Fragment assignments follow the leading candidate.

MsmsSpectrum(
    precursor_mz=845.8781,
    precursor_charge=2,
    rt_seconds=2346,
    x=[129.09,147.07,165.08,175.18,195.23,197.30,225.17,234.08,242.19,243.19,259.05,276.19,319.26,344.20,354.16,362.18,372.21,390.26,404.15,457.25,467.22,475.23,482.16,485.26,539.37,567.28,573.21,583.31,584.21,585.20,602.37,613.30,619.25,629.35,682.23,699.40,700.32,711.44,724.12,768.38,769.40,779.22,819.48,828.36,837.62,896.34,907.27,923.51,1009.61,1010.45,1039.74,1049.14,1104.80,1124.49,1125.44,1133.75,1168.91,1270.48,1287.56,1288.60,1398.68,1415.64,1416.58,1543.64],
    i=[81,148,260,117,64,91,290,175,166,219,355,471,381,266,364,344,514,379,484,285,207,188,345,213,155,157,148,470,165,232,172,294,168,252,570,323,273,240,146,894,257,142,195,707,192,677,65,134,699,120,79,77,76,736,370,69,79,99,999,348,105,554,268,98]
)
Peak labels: y1 +R at 175.18, y3 +GS at 319.26, y4 +Y at 482.16, y5 +T at 583.31, y6 +Q at 711.44, y7 +G at 768.38, y8 +Q at 896.34, y9 +L at 1009.61, y10 +D at 1124.49, y11 +Y at 1287.56, y12 +Q at 1415.64, y13 +Q at 1543.64, b2 +M(ox)Q at 276.19, b3 +Q at 404.15, b4 +Y at 567.28, b5 +D at 682.23, b7 +LQ at 923.51, y11-NH3 at 1270.48, y12-NH3 at 1398.68, b2-NH3 at 259.05, y5 isotope at 584.21, y7 isotope at 769.40, y9 isotope at 1010.45, y10 isotope at 1125.44, y11 isotope at 1288.60, y12 isotope at 1416.58
Shortlist:
  M(ox)QQYDLQGQTYGSR (firm, 99%)
Calculated mass: 1689.7417 Da; Error: -0.0 ppm; Share of listed intensity explained: 56%; Cleavages seen: 12 of 13; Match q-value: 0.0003; Source protein: BOS complex subunit ncln (ncln, Q6NZ07); Measured neutral mass: 1689.742 Da

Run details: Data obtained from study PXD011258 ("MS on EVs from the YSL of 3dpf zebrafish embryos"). Source species: Danio rerio. Experimental condition: material: extracellular vesicles. The protease used was trypsin. Instrument used: LTQ Orbitrap. Fragmentation used: HCD. MS2 resolution: low (0.5 m/z tolerance).